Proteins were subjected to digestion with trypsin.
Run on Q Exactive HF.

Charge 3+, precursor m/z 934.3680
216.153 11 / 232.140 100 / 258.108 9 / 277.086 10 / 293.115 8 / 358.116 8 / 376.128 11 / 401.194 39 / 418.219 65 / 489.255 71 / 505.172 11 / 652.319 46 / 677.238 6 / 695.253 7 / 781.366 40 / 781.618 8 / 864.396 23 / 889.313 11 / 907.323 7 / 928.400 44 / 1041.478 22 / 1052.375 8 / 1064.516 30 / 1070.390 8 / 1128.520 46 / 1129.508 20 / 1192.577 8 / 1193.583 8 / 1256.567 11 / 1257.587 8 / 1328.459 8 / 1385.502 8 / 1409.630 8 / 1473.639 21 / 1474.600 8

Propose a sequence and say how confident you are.
  C(+57.02)SQEGGGSGSYEEGC(+57.02)QSLM(+15.99)EYAWGR (secure)

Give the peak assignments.
y2	232.140
int(QE)	258.108
int(M(+15.99)E)	277.086
int(YE)	293.115
b3-H2O	358.116
b3	376.128
y3-NH3	401.194
y3	418.219
y4	489.255
b4	505.172
y5	652.319
y6	781.366
y7-CH4SO	864.396
b10-H2O	889.313
b10	907.323
y7	928.400
y8	1041.478
b11-H2O	1052.375
y9-CH4SO	1064.516
b11	1070.390
y9	1128.520
y10-CH4SO	1192.577
y10-CH4SO 13C	1193.583
y10	1256.567
b13	1328.459
b14	1385.502
y12-CH4SO	1409.630
y12	1473.639